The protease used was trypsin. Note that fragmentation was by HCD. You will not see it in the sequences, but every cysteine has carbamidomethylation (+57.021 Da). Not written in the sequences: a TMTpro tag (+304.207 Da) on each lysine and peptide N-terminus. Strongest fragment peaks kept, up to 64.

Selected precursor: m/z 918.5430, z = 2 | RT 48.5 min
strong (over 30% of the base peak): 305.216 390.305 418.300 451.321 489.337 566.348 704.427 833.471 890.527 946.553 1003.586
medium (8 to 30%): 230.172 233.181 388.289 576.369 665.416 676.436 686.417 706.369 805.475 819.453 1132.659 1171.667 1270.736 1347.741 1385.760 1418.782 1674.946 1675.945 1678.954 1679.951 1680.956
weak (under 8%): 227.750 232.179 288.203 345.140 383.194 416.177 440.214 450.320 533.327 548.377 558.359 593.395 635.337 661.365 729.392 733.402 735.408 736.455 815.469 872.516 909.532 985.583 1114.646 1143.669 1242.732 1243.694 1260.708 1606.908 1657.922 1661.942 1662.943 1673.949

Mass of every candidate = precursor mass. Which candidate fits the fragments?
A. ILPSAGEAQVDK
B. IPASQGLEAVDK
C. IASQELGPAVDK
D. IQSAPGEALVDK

Answer C: IASQELGPAVDK. Matched b and y ions per candidate: 8 for A, 10 for B, 18 for C and 10 for D.

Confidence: 0.99
Peak labels:
y1	451.321
y2	566.348
y3	665.416
y4	736.455
y6	890.527
y8	1132.659
y9	1260.708
y10	1347.741
y11	1418.782
b1	418.300
b2	489.337
b3	576.369
b4	704.427
b5	833.471
b6	946.553
b9	1171.667
b10	1270.736
b11	1385.760
y6-H2O	872.516
y8-H2O	1114.646
y9-NH3	1243.694
b3-H2O	558.359
b4-H2O	686.417
a1	390.305
a3	548.377
a4	676.436
a5	805.475
a9	1143.669
precursor-H2O^2	909.532
int(SQE)	345.140
int(PAVD)	383.194
int(ASQE)	416.177
intact tag	305.216